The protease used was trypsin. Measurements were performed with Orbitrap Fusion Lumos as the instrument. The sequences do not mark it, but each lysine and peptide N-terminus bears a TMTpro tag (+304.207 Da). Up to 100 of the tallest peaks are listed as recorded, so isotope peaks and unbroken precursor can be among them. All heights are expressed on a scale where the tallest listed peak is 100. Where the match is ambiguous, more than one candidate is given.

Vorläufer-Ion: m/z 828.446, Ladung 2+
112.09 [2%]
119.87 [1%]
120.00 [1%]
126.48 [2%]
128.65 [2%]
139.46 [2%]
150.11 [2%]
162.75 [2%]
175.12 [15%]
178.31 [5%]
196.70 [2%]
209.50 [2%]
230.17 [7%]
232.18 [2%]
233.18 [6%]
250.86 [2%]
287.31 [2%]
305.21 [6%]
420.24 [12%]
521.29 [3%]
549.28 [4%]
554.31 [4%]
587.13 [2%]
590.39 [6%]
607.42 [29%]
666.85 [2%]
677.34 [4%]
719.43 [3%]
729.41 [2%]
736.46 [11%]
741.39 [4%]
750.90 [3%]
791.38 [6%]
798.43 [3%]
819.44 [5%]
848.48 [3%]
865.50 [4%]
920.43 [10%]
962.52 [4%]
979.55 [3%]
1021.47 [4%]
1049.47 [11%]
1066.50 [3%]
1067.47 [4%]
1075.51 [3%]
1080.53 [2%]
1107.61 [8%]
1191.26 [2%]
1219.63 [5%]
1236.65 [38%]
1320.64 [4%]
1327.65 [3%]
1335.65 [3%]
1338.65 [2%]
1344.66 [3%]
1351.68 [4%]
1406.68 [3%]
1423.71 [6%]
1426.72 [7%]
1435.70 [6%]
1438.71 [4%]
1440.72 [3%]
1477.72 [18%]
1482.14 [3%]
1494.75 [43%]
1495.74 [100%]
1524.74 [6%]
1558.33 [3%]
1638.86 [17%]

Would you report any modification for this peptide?
No.

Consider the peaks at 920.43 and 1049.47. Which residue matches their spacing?
The difference is 129.04, which corresponds to glutamate (E), residue mass 129.04.

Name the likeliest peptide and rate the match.
DEQNEEKR (confidence 99%)

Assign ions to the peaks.
ion	m/z
y7	1236.65
y2	607.42
y1	175.12
b1	420.24
b6	1049.47
y3	736.46
b5	920.43
y6	1107.61
cleaved tag	305.21
b4	791.38
y2-NH3	590.39
y7-NH3	1219.63
parent-H2O^2	819.44
y4	865.50
y6^2	554.31
b2	549.28
b3	677.34
b7^2	741.39
y5-NH3	962.52
a6	1021.47
a2	521.29
y4-NH3	848.48
y5	979.55
y3-NH3	719.43
imm. R-NH3	112.09

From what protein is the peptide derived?
Myosin-11 (Myh11, O08638), residues 1584 to 1591.

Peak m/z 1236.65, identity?
The ion observed at m/z 1236.65 is y7. It represents the last 7 residues (EQNEEKR), charge 1+.

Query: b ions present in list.
b1, b2, b3, b4, b5, b6 and b7.